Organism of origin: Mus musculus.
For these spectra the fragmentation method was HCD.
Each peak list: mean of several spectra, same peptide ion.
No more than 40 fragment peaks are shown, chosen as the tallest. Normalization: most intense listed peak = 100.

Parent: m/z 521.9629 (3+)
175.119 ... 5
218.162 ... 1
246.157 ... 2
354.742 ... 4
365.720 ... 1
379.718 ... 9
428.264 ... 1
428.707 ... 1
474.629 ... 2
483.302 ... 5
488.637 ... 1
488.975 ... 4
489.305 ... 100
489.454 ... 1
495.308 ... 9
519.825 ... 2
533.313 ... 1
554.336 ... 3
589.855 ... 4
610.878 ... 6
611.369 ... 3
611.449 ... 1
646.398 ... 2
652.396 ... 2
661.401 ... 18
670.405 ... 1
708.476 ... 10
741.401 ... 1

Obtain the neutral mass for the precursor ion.
Result 1562.867 Da; calc: (m/z − 1.00728) × 3.

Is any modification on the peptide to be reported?
Yes. Modification entry: an iTRAQ 4-plex tag on the N-terminus and phosphorylation on S3.

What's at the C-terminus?
It is arginine (R).

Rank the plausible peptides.
1. [iTRAQ4plex]-TLS[Phospho]SSRPPLLLR, 0.90

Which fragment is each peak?
175.12  y1
708.48  y6
354.74  y6²⁺
519.83  y9²⁺
246.16  b1
428.71  b6²⁺
554.34  y10-H3PO4²⁺
610.88  y11-H3PO4²⁺
428.26  b3-H3PO4
379.72  b6-H3PO4²⁺
533.31  b9-H3PO4²⁺
589.86  b10-H3PO4²⁺
646.40  b11-H3PO4²⁺
218.16  a1
489.31  precursor-H3PO4³⁺
611.37  y11-H3PO4²⁺+i

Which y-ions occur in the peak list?
y1, y6 and y9.

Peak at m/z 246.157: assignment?
m/z 246.157 is identified as b1, representing the first residue (T), charge 1+.